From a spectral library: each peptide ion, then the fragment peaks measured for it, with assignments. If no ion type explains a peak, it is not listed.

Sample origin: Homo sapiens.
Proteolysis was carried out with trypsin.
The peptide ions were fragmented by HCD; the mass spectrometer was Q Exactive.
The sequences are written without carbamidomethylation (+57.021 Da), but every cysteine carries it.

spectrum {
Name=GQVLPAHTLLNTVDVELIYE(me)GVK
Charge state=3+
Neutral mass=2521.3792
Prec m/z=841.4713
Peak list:
• 186.089; 100% = b2
• 285.157; 81% = b3
• 1178.637; 66% = y10
• 609.329; 54% = y5
• 1063.594; 43% = y9
• 964.538; 42% = y8
• 722.410; 31% = y6
• 835.492; 30% = y7
• 169.063; 25% = b2-NH3
• 1030.607; 22% = b10
• 520.291; 21% = int PAHTL
• 110.072; 20% = H immonium
• 398.244; 19% = b4
• 147.114; 19% = y1
• 303.205; 18% = y3
• 633.374; 15% = int PAHTLL
• 457.235; 15% = int DVEL
• 446.264; 15% = y4
• 917.528; 13% = b9
• 614.849; 12% = b12-NH3 2+
• 1144.647; 10% = b11
• 344.148; 10% = int DVE
• 804.453; 10% = b8
• 201.124; 9% = int TV
• 173.131; 9% = int TV-CO
• 614.355; 9% = b12-H2O 2+
• 187.110; 9% = int VD-CO
• 136.077; 9% = Y immonium
• 129.103; 9% = y1-H2O
• 215.104; 9% = int VD
• 228.136; 8% = int QV
• 1227.680; 8% = b12-H2O
• 130.087; 7% = y1-NH3
• 428.254; 7% = y4-H2O
}
How sure: fairly confident